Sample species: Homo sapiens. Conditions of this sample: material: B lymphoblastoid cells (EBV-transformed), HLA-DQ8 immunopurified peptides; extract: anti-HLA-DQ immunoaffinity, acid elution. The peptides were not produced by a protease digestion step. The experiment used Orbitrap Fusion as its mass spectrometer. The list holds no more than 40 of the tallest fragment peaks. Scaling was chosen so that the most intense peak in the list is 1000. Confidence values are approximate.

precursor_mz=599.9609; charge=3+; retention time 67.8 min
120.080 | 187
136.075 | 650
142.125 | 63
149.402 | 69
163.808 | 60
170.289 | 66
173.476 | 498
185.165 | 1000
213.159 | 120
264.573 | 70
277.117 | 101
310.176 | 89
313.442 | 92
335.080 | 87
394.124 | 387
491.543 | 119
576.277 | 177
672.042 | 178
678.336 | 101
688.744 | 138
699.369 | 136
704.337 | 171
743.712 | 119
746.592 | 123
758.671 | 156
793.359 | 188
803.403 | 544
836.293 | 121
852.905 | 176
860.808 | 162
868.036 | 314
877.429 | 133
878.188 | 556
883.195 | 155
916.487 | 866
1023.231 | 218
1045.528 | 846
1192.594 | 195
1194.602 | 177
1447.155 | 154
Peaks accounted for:
| m/z | ion |
|---|---|
| 120.08 | imm(F) |
| 136.08 | imm(Y) |
| 185.17 | a2 |
| 213.16 | b2 |
| 277.12 | internal FE |
| 310.18 | y2 |
| 394.12 | internal DDY |
| 576.28 | y4 |
| 678.34 | y10++ |
| 704.34 | y5 |
| 793.36 | y12++ |
| 803.40 | y6 |
| 916.49 | y7 |
| 1045.53 | y8 |
| 1192.59 | y9 |
Top hit: LVDDYFELVQHEYK
How sure: 99%
Modifications: none | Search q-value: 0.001 | Protein: Tumor necrosis factor alpha-induced protein 3 (TNFAIP3, P21580) | Protein positions: 341-354